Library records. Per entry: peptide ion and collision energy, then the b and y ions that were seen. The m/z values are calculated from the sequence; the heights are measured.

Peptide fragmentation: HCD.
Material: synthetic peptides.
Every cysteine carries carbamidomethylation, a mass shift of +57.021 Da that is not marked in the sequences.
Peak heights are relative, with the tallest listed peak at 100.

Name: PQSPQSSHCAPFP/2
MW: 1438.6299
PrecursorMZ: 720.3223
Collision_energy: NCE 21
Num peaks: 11
226.1186 10 b2
313.1506 10 b3
360.1918 13 y3
431.2289 3 y4
540.7300 3 b10^2+
589.2564 4 b11^2+
662.7906 100 b12^2+
671.7959 3 y12^2+
1080.4528 18 b10
1127.4939 11 y10
1214.5259 16 y11

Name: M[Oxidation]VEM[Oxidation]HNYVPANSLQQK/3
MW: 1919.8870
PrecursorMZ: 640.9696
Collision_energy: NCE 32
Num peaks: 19
147.1128 1 y1
247.1111 7 b2
275.1714 2 y2
376.1537 2 b3
387.6491 24 b6^2+
403.2299 5 y3
443.2431 26 y8^2+
469.1808 29 b7^2+
516.3140 4 y4
603.3461 6 y5
660.2480 3 b5
717.3890 14 y6
774.2909 15 b6
788.4261 13 y7
885.4789 100 y8
937.3542 23 b7
984.5472 3 y9
1036.4226 11 b8
1147.6106 1 y10

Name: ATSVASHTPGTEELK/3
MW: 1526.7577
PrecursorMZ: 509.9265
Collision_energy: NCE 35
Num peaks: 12
147.1128 84 y1
173.0921 65 b2
260.1969 38 y2
359.1925 12 b4
387.2056 16 y7^2+
549.7749 28 y10^2+
585.2935 51 y11^2+
634.8277 15 y12^2+
676.3512 15 y6
678.3437 57 y13^2+
773.4039 100 y7
874.4517 32 y8

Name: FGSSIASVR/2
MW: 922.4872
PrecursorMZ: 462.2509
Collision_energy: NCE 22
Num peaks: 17
175.1190 5 y1
205.0972 53 b2
273.1739 2 y5^2+
274.1874 4 y2
292.1292 23 b3
316.6899 1 y6^2+
360.2060 10 y7^2+
361.2194 24 y3
379.1612 7 b4
388.7167 1 y8^2+
432.2565 100 y4
492.2453 8 b5
545.3406 39 y5
563.2824 2 b6
632.3726 44 y6
719.4046 65 y7
776.4261 58 y8

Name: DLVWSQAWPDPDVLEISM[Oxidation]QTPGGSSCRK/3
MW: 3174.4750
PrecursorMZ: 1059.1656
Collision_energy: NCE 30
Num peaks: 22
147.1128 4 y1
229.1183 100 b2
303.2139 5 y2
328.1867 64 b3
424.7058 10 y8^2+
514.2660 15 b4
601.2980 12 b5
656.2927 8 y12^2+
800.3937 25 b7
848.4043 98 y8
883.4322 8 y16^2+
949.4520 30 y9
989.4720 94 y18^2+
1046.9855 7 y19^2+
1077.5106 20 y10
1095.5120 85 y20^2+
1188.5515 39 y21^2+
1224.5460 21 y11
1311.5780 26 y12
1424.6621 18 y13
1553.7047 11 y14
1666.7887 13 y15

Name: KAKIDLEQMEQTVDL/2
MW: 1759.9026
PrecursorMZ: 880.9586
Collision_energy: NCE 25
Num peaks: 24
132.1019 1 y1
200.1394 5 b2
247.1288 13 y2
328.2343 4 b3
346.1973 5 y3
441.3184 6 b4
447.2449 6 y4
556.3453 13 b5
575.3035 7 y5
593.8105 4 b10^2+
657.8397 18 b11^2+
669.4294 12 b6
704.3461 2 y6
708.3636 49 b12^2+
757.8978 72 b13^2+
798.4720 14 b7
815.4113 100 b14^2+
835.3866 3 y7
926.5306 11 b8
963.4452 2 y8
1057.5710 11 b9
1186.6136 13 b10
1314.6722 8 b11
1415.7198 3 b12

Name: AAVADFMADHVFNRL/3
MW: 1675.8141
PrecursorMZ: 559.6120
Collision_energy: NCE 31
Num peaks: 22
132.1019 25 y1
143.0815 26 b2
242.1499 25 b3
288.2030 71 y2
313.1870 5 b4
393.2245 10 y6^2+
402.2459 6 y3
450.7379 5 y7^2+
486.2565 12 y8^2+
549.3143 24 y4
551.7767 15 y9^2+
625.3110 37 y10^2+
648.3828 13 y5
682.8244 58 y11^2+
718.3430 100 y12^2+
767.8772 34 y13^2+
785.4417 19 y6
803.3958 41 y14^2+
900.4686 10 y7
971.5057 18 y8
1102.5463 7 y9
1249.6146 3 y10

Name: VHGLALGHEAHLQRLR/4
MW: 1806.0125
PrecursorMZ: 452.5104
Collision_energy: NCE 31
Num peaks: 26
175.1190 11 y1
237.1346 46 b2
288.2030 2 y2
294.1561 6 b3
343.2270 2 y5^2+
387.2196 45 y9^3+
393.2245 5 b8^2+
406.2268 22 y10^3+
407.2401 5 b4
411.7565 9 y6^2+
443.9214 16 y11^3+
447.2750 44 y7^2+
467.6005 26 y12^3+
478.2773 10 b5
505.2952 5 y13^3+
511.7963 83 y8^2+
524.3024 36 y14^3+
569.9886 22 y15^3+
580.3258 33 y9^2+
608.8365 100 y10^2+
648.3828 10 b7
665.3785 41 y11^2+
685.4468 2 y5
700.8971 71 y12^2+
757.4391 6 y13^2+
785.9499 12 y14^2+